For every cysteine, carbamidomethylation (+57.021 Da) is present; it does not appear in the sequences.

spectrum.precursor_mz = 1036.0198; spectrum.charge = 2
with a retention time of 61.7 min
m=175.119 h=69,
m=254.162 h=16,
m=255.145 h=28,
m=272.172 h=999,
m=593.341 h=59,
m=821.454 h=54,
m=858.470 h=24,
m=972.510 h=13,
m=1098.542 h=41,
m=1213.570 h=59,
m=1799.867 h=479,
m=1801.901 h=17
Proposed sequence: GALREEVEVDDLTGSIDPR (about even)
Neutral mass: 2070.025 Da
Fragment ions: y1 = 175.12; y2 = 272.17; y8 = 858.47; b10 = 1098.54; b11 = 1213.57; b17 = 1799.87; y2-H2O = 254.16; y2-NH3 = 255.15

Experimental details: The sample comes from Myxococcus xanthus DK 1622. The sample: strain: DK1622 derivative. Proteolysis: trypsin. Measurements were performed with Q Exactive as the instrument.